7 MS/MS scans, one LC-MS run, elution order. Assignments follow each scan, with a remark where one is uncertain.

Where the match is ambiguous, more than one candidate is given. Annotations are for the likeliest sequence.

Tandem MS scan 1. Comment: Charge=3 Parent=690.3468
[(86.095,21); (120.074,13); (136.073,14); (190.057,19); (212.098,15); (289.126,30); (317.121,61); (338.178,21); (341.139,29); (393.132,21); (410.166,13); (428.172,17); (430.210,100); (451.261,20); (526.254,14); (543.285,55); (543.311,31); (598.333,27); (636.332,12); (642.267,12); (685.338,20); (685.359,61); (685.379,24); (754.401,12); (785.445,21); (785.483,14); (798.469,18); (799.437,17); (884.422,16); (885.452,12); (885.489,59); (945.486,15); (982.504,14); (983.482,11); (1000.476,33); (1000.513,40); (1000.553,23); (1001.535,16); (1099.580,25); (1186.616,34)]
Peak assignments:
| m/z | ion |
|---|---|
| 86.095 | Imm-L/I |
| 136.073 | Imm-Y |
| 338.178 | y2+ |
| 430.210 | b3+ |
| 451.261 | y3+ |
| 598.333 | y4+ |
| 685.359 | y5+ |
| 754.401 | b6+ |
| 885.489 | y7+ |
| 982.504 | y8-H2O+ |
| 983.482 | y8-NH3+ |
| 1000.513 | y8+ |
| 1099.580 | y9+ |
| 1186.616 | y10+ |
Rank 1: (+57.02)-C(+57.02)VLLPNESVDSLSFLYR (likely)

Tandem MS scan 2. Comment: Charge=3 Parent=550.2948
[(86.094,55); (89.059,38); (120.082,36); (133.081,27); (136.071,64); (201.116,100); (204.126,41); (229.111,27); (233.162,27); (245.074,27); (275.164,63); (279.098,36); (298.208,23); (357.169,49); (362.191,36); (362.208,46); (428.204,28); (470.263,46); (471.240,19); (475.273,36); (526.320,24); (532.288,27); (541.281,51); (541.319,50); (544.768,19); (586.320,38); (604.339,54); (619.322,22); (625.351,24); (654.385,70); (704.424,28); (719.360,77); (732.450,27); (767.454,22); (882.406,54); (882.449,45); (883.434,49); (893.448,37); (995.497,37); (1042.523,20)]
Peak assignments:
| m/z | ion |
|---|---|
| 86.094 | Imm-L/I |
| 362.208 | y3+ |
| 470.263 | b4+ |
| 586.320 | y5-H2O+ |
| 604.339 | y5+ |
| 654.385 | b6+ |
| 719.360 | y6+ |
| 767.454 | b7+ |
| 882.406 | y7+ |
| 995.497 | y8+ |
Rank 1: DIQIAILYDELSAK(+57.02) (long shot)

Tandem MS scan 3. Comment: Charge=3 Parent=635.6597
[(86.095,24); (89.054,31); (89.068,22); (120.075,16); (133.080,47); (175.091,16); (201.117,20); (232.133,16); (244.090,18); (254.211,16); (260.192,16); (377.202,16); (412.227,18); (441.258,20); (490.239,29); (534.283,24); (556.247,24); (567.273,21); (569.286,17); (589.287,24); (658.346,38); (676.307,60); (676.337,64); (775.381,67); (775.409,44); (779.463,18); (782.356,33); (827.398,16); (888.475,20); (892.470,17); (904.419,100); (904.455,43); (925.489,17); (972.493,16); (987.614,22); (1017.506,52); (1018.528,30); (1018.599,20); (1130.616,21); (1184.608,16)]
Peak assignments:
| m/z | ion |
|---|---|
| 86.095 | Imm-L/I |
| 589.287 | y5+ |
| 658.346 | b6+ |
| 676.337 | y6+ |
| 775.381 | y7+ |
| 888.475 | y8+ |
| 904.419 | b8+ |
| 1017.506 | b9+ |
Rank 1: RVN(+0.98)SSLMDLLVSVEEGR (likely)

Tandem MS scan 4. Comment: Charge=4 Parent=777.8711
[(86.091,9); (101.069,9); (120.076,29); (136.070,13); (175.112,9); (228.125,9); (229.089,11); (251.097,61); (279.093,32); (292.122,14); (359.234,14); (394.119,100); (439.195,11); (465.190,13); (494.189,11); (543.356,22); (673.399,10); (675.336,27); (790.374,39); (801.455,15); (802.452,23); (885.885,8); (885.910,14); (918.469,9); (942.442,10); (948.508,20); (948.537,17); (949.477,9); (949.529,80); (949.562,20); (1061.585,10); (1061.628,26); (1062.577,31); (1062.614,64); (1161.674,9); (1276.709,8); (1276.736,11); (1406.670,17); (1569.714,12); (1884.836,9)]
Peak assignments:
| m/z | ion |
|---|---|
| 101.069 | a2+ |
| 675.336 | y8+ |
| 790.374 | y9+ |
| 885.910 | y18++ |
| 918.469 | y10+ |
| 942.442 | y19++ |
| 1406.670 | y15+ |
| 1569.714 | y16+ |
Rank 1: GAAFYQVINNFINSYGQDTSKN(+0.98)GGGNATAK (toss-up)

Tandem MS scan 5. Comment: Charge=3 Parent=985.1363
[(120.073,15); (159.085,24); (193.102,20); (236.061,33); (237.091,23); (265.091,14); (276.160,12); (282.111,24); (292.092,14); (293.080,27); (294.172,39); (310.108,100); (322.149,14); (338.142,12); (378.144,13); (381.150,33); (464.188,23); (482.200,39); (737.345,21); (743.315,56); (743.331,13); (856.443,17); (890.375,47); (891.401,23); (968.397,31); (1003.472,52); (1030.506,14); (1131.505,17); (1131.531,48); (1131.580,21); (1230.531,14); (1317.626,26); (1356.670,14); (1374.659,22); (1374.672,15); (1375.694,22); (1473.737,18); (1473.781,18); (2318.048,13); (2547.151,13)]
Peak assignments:
| m/z | ion |
|---|---|
| 310.108 | b2+ |
| 381.150 | b3+ |
| 464.188 | b4-H2O+ |
| 482.200 | b4+ |
| 743.315 | b6+ |
| 890.375 | b7+ |
| 1003.472 | b8+ |
| 1030.506 | y8+ |
| 1131.531 | b9+ |
| 1317.626 | b10+ |
| 1356.670 | y11-H2O+ |
| 1374.659 | y11+ |
| 1473.737 | y12+ |
| 2547.151 | b20+ |
Rank 1: (+57.02)-DHATFNFLQWYVSEQHEEEVLFK (toss-up); DH(+57.02)ATFNFLQWYVSEQHEEEVLFK (long shot); D(+57.02)HATFNFLQWYVSEQHEEEVLFK (long shot)
The site of the modification is ambiguous.

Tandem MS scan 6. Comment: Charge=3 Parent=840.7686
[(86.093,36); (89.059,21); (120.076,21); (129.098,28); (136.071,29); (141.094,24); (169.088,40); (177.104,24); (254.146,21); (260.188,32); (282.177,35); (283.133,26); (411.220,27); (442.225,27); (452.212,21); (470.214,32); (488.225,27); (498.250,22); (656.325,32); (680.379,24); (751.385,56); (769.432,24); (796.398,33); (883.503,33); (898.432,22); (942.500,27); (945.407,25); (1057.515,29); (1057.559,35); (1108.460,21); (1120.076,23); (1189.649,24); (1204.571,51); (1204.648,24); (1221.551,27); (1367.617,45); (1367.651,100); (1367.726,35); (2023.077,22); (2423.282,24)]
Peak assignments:
| m/z | ion |
|---|---|
| 86.093 | Imm-L/I |
| 282.177 | b3+ |
| 411.220 | b4+ |
| 498.250 | b5+ |
| 656.325 | b7+ |
| 751.385 | b8-H2O+ |
| 942.500 | y7+ |
| 1057.515 | y8+ |
| 1120.076 | y19++ |
| 1204.571 | y9+ |
| 1367.651 | y10+ |
| 2023.077 | y17+ |
| 2423.282 | y21+ |
Rank 1: PAIESGTIIASIYFDFDKYEIK (very likely)

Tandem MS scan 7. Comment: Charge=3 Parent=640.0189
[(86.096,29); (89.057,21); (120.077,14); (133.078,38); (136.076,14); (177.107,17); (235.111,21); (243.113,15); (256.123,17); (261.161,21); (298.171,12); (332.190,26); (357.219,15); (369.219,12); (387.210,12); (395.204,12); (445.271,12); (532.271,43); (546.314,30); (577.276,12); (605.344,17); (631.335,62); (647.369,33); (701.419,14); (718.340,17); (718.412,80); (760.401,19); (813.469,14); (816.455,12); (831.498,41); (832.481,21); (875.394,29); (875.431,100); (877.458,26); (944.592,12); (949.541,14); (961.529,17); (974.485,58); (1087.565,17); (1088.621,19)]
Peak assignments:
| m/z | ion |
|---|---|
| 86.096 | Imm-L/I |
| 136.076 | Imm-Y |
| 332.190 | y3+ |
| 445.271 | y4+ |
| 532.271 | b4+ |
| 546.314 | y5+ |
| 631.335 | b5+ |
| 647.369 | y6+ |
| 718.412 | y7+ |
| 760.401 | b6+ |
| 813.469 | y8-H2O+ |
| 831.498 | y8+ |
| 875.431 | b7+ |
| 944.592 | y9+ |
| 974.485 | b8+ |
| 1087.565 | b9+ |
Rank 1: (+57.02)-TPYLVEDVIIATTLANK (likely)

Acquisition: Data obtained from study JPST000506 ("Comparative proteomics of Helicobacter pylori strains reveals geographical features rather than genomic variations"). Bacterial cell lysates digested with trypsin, with phosphopeptide analysis; LC-MS/MS on Q Exactive and TripleTOF 5600 instruments. Recorded for this sample: organism: Helicobacter pylori. Digestion was done with trypsin.